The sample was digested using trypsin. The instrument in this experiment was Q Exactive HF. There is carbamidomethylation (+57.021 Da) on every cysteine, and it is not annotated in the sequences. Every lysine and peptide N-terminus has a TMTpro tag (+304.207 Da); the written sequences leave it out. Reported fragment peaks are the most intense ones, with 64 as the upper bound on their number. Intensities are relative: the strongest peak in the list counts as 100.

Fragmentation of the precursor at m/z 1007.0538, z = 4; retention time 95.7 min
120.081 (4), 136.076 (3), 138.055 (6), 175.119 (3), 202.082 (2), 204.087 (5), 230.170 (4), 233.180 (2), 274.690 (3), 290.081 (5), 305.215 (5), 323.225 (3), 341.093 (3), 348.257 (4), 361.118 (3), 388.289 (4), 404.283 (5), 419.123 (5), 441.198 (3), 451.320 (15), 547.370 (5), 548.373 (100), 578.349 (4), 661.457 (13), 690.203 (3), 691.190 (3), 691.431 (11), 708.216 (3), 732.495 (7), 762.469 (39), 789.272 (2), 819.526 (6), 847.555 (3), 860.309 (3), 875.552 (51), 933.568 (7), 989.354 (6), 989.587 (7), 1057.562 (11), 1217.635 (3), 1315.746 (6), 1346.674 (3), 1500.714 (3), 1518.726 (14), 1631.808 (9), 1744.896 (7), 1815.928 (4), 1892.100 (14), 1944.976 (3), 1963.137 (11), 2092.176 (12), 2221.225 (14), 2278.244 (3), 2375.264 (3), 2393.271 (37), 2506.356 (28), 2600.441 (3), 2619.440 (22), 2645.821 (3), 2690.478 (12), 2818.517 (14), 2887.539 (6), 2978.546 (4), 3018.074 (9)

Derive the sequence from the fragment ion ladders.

Precursor record: m/z 1007.0538 | charge 4+ | neutral mass 4024.186 Da.

y ions: C-terminus first, starting mass water plus a proton (19.018):
y1 451.320: +432.302 = K(+304.21)
y2 548.373: +97.053 = P
y3 661.457: +113.084 = L/I
y4 732.495: +71.038 = A
y5 819.526: +87.031 = S
y6 933.568: +114.042 = N
Final y -> MH+: 3091.63 = a stretch that the mass alone does not identify

b ladder, read from the N-terminal end, beginning with a proton (1.007):
b1 404.283: +403.276 = V with the terminal +304.21
b3 578.349: +174.066 = perhaps S + S
b4 691.431: +113.082 = L/I
b5 762.469: +71.038 = A
b6 875.552: +113.083 = L/I
b(n) 1315.746: +440.194 = a stretch that the mass alone does not identify
b(n) 1892.100: +576.354 = a stretch that the mass alone does not identify
b(n) 1963.137: +71.037 = A
b(n) 2092.176: +129.039 = E
b(n) 2221.225: +129.049 = E
b(n) 2278.244: +57.019 = G
b(n) 2393.271: +115.027 = D
b(n) 2506.356: +113.085 = L/I
b(n) 2619.440: +113.084 = L/I
b(n) 2690.478: +71.038 = A

From b 2690.478, y 933.568 and the neutral mass: 402.15 = a stretch that the mass alone does not identify

Putting the steps together: V[174.066 Da]LAL[440.194 Da][576.354 Da]AEEGDLLA[402.15 Da]NSALPK. This is not a full sequence. L = Leu or Ile.

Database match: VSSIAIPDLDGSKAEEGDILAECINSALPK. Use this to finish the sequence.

174.066: SS, 174.064 by calculation
440.194: PDLD, 440.191 by calculation
576.354: GSK[TMTpro], 576.356 by calculation
402.15: EC[Carbamidomethyl]I, 402.157 by calculation
Its calculated mass is 4024.186 Da, and the precursor gives 4024.186.

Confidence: 99%
Peak labels:
548.373: y2
875.552: b6
762.469: b5
2393.271: b18
2506.356: b19
2619.440: b20
451.320: y1
2221.225: b16
1892.100: b13
661.457: y3
2092.176: b15
2690.478: b21
1963.137: b14
691.431: b4
732.495: y4
933.568: y6
1315.746: b10
819.526: y5
404.283: b1
305.215: tag ion
290.081: int(EC)
578.349: b3
441.198: int(PDLD)
2375.264: b18-H2O
274.690: y2²⁺
2278.244: b17
847.555: a6
361.118: int(AEC)
202.082: int(NS)